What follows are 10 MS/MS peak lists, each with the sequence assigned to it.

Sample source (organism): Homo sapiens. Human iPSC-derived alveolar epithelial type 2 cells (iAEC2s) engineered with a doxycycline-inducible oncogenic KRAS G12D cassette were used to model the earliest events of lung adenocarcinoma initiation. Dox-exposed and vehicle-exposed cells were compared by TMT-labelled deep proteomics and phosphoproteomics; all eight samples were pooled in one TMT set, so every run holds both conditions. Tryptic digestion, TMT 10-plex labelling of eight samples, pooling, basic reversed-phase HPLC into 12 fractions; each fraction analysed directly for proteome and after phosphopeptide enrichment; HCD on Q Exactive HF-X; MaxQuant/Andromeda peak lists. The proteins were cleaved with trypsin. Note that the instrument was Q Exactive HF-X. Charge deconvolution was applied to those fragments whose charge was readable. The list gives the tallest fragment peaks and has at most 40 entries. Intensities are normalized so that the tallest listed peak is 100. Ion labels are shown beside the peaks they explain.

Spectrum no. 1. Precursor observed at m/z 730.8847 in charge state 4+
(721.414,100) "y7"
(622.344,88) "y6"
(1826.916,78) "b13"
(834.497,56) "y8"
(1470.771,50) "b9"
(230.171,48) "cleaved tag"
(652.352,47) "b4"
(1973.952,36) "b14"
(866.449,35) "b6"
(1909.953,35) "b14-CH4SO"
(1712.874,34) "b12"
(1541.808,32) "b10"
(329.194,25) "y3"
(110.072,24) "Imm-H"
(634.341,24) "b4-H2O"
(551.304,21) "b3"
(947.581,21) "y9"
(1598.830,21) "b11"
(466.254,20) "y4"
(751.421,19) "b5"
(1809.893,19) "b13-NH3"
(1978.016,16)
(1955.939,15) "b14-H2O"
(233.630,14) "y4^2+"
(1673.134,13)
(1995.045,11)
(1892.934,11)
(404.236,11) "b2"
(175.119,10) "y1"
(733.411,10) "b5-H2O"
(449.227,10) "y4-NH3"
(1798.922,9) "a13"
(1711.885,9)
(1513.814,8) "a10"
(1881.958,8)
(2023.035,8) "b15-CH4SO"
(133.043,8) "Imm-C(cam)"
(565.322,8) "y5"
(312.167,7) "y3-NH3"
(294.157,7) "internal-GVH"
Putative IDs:
1. (tmt)-SSFTVDC(cam)SK(tmt)AGNNM(ox)LLVGVHGPR	0.99
Share of listed intensity explained: 93% | From protein: Filamin-A (FLNA, P21333) | Measured neutral mass: 2919.510 Da | Residues the ladder does not order: S1-S2, C7-K9, G21-P22

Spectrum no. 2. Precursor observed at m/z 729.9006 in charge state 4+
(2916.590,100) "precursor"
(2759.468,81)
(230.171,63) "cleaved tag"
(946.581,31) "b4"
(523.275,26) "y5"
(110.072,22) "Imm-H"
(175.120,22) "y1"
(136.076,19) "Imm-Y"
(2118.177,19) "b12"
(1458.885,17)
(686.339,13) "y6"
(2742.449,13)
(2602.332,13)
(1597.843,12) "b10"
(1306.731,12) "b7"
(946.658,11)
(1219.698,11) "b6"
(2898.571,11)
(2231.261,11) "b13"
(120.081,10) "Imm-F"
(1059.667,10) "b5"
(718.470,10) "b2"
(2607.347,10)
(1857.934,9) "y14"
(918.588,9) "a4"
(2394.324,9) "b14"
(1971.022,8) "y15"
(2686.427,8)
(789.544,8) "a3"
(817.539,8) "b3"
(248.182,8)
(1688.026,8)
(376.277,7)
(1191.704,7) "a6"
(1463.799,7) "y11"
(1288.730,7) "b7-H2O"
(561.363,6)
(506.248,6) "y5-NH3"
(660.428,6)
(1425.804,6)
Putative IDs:
1. (tmt)-MK(tmt)VELC(cam)SFSGYK(tmt)IYPGHGR	0.99
Share of listed intensity explained: 70% | From protein: Large ribosomal subunit protein eL24 (RPL24, P83731) | Measured neutral mass: 2915.573 Da | Residues the ladder does not order: M1-K2, S9-G10, Y11-K12, P15-G18

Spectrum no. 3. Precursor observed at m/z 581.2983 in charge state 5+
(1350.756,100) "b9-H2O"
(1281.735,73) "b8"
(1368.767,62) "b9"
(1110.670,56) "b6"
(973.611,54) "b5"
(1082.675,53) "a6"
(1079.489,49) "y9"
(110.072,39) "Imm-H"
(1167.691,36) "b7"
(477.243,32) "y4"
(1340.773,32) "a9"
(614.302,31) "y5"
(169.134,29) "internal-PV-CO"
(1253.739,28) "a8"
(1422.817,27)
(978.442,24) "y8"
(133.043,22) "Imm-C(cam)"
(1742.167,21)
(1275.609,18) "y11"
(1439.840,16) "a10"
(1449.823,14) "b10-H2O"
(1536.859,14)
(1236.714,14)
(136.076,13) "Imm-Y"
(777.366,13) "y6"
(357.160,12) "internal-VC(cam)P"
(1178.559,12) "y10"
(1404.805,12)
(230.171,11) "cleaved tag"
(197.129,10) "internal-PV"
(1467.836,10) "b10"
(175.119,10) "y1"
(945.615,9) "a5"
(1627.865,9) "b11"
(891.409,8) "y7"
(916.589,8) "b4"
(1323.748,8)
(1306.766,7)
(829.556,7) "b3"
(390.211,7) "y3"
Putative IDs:
1. (tmt)-LK(tmt)ESGHGNSVC(cam)PVTSNYHSSQR	0.99
Share of listed intensity explained: 90% | From protein: Sentrin-specific protease 2 (SENP2, Q9HC62) | Measured neutral mass: 2901.455 Da | Residues the ladder does not order: L1-E3, S20-Q21

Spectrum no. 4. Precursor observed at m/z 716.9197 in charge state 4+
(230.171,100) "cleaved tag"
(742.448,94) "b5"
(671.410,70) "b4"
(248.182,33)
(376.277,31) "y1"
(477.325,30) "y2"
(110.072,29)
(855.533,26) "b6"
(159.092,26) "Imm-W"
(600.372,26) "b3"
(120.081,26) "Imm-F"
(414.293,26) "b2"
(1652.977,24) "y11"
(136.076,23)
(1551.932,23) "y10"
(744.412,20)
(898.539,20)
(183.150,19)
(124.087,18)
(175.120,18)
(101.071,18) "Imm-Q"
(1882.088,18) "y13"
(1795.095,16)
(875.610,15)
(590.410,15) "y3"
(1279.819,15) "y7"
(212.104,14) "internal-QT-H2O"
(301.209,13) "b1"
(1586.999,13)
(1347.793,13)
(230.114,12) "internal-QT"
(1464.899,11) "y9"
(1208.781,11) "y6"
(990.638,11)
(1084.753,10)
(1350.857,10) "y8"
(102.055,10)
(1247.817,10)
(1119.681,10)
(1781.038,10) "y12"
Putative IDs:
1. (tmt)-AIWAALQTQTSNAAK(tmt)NFITK(tmt)	0.99
Share of listed intensity explained: 69% | From protein: UDP-glucose:glycoprotein glucosyltransferase 1 (UGGT1, Q9NYU2) | Measured neutral mass: 2863.650 Da | Residues the ladder does not order: K15-F17

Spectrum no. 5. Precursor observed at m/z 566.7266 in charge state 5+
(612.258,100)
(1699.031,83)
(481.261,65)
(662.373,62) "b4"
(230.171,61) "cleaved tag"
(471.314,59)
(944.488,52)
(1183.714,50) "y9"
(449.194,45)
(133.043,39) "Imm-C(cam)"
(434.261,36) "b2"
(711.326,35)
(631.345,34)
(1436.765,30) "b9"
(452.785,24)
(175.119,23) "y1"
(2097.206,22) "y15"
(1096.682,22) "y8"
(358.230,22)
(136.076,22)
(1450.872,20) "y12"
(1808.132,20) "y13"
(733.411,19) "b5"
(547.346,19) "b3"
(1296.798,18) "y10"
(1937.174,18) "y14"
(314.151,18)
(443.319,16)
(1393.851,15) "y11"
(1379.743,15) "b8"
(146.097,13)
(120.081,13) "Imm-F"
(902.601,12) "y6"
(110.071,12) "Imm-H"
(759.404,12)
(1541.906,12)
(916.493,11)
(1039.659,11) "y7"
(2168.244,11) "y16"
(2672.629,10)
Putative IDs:
1. (tmt)-GFLDAC(cam)EK(tmt)GPLSGHK(tmt)LSGLR	0.99
Share of listed intensity explained: 46% | From protein: Elongation factor G, mitochondrial (GFM1, Q96RP9) | Measured neutral mass: 2828.597 Da | Residues the ladder does not order: G1-F2, K15-L19

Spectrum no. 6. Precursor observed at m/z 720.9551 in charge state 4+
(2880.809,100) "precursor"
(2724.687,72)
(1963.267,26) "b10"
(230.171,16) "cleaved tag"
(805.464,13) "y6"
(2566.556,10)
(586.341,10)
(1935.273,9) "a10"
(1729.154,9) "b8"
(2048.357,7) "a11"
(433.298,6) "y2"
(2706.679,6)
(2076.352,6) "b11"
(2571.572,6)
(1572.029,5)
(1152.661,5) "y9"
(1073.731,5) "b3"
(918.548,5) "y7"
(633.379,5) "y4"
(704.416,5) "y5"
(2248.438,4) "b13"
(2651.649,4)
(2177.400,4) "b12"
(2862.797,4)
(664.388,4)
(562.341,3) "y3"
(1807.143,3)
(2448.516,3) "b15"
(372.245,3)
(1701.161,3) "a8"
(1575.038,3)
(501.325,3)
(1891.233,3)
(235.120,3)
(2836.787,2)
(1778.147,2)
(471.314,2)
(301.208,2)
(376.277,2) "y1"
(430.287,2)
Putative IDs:
1. (tmt)-K(tmt)K(tmt)EVAGAK(tmt)PHITAAEGK(tmt)	0.99
Share of listed intensity explained: 62% | From protein: MICOS complex subunit MIC60 (IMMT, Q16891) | Measured neutral mass: 2879.791 Da | Residues the ladder does not order: K1-E3, V4-K8, P9-H10

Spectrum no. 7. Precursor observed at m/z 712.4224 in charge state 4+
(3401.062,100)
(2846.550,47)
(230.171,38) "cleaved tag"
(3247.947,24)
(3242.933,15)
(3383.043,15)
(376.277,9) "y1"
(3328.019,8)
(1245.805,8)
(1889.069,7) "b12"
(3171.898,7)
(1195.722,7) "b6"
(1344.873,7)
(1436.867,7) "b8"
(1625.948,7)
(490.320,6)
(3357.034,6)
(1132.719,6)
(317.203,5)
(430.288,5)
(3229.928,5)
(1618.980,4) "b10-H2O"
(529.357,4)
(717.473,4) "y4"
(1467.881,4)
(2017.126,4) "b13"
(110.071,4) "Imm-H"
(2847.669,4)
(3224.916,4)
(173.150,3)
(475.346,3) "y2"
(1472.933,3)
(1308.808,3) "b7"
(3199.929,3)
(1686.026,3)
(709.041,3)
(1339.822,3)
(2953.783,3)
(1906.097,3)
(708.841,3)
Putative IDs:
1. (tmt)-QK(tmt)TLEHLQLSHDQLLEVK(tmt)	0.90
Share of listed intensity explained: 22% | From protein: Hexokinase-2 (HK2, P52789) | Measured neutral mass: 2845.660 Da | Residues the ladder does not order: Q1-H6, L9-D12, L15-E16

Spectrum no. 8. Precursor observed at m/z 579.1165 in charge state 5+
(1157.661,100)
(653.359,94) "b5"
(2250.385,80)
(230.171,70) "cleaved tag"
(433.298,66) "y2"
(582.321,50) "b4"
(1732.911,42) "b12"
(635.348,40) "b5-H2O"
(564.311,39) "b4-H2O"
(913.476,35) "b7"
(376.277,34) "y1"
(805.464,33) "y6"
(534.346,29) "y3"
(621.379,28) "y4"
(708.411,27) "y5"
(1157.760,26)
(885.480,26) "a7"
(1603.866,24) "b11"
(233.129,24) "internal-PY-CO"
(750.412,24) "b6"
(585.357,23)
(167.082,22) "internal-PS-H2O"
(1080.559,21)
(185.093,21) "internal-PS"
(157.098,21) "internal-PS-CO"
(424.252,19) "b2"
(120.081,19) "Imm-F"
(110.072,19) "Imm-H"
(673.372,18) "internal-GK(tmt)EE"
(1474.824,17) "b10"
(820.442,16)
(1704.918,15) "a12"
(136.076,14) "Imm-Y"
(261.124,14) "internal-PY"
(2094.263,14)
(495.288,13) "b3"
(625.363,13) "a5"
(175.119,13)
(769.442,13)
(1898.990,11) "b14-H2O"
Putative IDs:
1. (tmt)-GHASAPYFGK(tmt)EEPSVAPSSTGK(tmt)	0.99
Share of listed intensity explained: 75% | From protein: NADH dehydrogenase [ubiquinone] 1 alpha subcomplex assembly factor 2 (NDUFAF2, Q8N183) | Measured neutral mass: 2890.546 Da | Residues the ladder does not order: G1-H2, F8-K10, P13-A16

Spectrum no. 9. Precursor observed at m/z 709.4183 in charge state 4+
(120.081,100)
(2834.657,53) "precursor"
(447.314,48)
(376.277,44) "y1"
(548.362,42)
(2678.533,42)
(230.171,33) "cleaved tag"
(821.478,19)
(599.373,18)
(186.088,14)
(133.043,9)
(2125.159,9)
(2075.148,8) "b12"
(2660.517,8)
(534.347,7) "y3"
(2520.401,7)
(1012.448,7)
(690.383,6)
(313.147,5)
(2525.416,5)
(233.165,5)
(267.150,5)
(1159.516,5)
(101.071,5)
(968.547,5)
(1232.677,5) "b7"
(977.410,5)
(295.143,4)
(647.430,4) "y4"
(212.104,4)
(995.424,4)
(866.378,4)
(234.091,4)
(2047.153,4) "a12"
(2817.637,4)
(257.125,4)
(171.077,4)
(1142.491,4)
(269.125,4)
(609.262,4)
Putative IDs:
1. (tmt)-AAEK(tmt)NMEINK(tmt)EELLGTK(tmt)	0.90
Share of listed intensity explained: 28% | From protein: Small ribosomal subunit protein mS35 (MRPS35, P82673) | Measured neutral mass: 2833.644 Da | Residues the ladder does not order: A1-E7, I8-E12, G15-T16

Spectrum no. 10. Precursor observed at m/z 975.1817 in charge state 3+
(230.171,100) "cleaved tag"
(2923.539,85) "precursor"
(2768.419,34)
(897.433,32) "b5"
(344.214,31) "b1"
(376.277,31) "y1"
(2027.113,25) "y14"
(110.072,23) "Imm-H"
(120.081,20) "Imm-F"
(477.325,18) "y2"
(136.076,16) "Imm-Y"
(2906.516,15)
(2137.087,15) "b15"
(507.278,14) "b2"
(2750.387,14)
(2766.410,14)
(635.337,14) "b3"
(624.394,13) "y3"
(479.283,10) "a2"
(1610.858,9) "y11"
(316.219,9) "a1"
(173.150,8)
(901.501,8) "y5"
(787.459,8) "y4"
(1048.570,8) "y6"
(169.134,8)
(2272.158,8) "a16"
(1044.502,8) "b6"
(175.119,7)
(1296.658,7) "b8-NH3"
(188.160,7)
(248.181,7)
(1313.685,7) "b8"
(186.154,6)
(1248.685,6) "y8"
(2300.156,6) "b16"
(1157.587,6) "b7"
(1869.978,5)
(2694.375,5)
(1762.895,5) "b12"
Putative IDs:
1. (tmt)-NYQFDFLRPQHSLFNYFTK(tmt)	0.99
Share of listed intensity explained: 81% | From protein: Splicing factor 3A subunit 1 (SF3A1, Q15459) | Measured neutral mass: 2922.523 Da | Residues the ladder does not order: F4-D5, P9-H11